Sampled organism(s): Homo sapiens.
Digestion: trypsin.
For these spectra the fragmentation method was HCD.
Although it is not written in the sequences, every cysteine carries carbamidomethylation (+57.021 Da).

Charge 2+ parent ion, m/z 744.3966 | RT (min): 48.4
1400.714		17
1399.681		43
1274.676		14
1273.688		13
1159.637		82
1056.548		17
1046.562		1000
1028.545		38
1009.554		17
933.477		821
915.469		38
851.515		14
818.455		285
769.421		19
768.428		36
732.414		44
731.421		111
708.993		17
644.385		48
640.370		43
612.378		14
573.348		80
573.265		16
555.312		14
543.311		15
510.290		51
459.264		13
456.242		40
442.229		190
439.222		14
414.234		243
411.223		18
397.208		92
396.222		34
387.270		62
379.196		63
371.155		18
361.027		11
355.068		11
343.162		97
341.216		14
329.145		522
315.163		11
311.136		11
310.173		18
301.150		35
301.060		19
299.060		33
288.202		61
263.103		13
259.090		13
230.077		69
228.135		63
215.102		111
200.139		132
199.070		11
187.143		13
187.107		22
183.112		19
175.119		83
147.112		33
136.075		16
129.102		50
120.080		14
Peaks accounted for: y1 +R (175.119) | y2 +I (288.202) | y3 +V (387.270) | y4 +W (573.348) | y5 +A (644.385) | y6 +S (731.421) | y7 +S (818.455) | y8 +N(deam) (933.477) | y9 +I (1046.562) | y10 +I (1159.637) | y11 +N (1273.688) | b2 +VD (215.102) | b3 +N (329.145) | b4 +I (442.229) | b5 +I (555.312) | y8-H2O (915.469) | y9-H2O (1028.545) | b3-H2O (311.136) | a2 (187.107) | a3 (301.150) | a4 (414.234) | int NI-CO (200.139) | int NI (228.135) | int DN (230.077) | int NII (341.216) | int DNI (343.162) | int DNII (456.242)
Likeliest peptide: VDNIIN(deam)SSAWVIR
Probability correct: 0.99
Other possibilities: n/a
Formula: C66H106N18O21 | Calculated monoisotopic mass: 1486.7780 Da | Explained intensity: 82% | Taxon: Homo sapiens | Observed mass: 1486.779 Da | Stretches of unproven order: V1-D2